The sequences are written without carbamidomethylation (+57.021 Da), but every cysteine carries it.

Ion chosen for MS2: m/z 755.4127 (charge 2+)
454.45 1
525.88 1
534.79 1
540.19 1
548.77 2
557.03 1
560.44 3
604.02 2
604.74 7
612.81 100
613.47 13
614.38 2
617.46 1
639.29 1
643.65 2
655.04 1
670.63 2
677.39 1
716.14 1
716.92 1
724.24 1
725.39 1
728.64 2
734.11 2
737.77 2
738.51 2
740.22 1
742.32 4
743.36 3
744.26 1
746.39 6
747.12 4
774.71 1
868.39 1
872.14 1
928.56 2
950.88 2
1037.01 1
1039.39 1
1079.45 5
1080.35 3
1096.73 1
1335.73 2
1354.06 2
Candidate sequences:
#1 AVDKPAGEVSRPQR, probability 0.99
Modified residues: none | Chemical formula: C63H108N22O21 | Calculated mass: 1508.8059 Da | Precursor mass error: +3.2 ppm | Matched intensity: 64% | Bond coverage: 5 of 13 | From protein: S1 RNA binding domain protein (C8U37_10341, A0A2T5IPA4)
What each peak is:
612.81 y11++
746.39 precursor-H2O++
1079.45 y10-NH3
742.32 y6
1080.35 y10-NH3 iso1
548.77 y10++
670.63 y12++
1335.73 b13
604.02 y11-H2O++

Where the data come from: The sample analysed here came from Trichococcus patagoniensis. Conditions of this sample: strain: DSM 18806T; material: cells; treatment: growth at 30 °C; extract: French press lysate, in-gel tryptic digest; fraction: gel slice d. Digest: trypsin. The instrument was LTQ Orbitrap, and the fragmentation method was CID. Fragments were measured at unit resolution, so match them within 0.5 m/z.